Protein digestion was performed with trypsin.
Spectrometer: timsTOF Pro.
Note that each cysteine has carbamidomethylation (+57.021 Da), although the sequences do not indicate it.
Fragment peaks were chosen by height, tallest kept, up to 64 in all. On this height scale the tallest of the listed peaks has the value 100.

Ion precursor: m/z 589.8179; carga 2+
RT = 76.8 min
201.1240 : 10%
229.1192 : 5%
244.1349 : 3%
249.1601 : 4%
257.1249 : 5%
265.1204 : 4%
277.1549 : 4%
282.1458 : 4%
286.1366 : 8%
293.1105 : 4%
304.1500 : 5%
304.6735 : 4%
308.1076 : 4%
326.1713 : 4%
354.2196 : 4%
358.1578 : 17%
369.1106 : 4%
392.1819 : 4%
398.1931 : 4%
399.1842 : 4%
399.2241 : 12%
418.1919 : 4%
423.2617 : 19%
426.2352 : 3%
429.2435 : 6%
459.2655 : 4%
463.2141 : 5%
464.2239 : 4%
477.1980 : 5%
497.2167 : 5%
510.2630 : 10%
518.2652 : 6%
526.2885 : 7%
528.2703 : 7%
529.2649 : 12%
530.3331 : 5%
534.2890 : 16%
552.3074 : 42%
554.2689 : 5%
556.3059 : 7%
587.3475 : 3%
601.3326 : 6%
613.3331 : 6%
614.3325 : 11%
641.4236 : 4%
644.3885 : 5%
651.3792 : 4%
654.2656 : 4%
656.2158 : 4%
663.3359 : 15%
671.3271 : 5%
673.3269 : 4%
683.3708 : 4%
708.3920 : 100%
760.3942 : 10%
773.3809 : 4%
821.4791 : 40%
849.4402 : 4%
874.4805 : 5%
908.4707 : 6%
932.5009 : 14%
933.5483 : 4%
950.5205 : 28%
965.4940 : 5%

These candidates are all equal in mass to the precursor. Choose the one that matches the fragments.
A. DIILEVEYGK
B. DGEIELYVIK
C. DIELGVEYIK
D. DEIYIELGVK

The answer is C, DIELGVEYIK. b and y ions with a match: 2 for A, 0 for B, 9 for C and 2 for D.

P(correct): 0.99
What each peak is:
- a2, 201.1240
- b2, 229.1192
- YI-28 internal, 249.1601
- YI internal, 277.1549
- b3, 358.1578
- VEY internal, 392.1819
- ELGV internal, 399.2241
- y3, 423.2617
- b5-18, 510.2630
- b5, 528.2703
- y4-18, 534.2890
- y4, 552.3074
- y5, 651.3792
- y6, 708.3920
- y7, 821.4791
- y8-18, 932.5009
- y8, 950.5205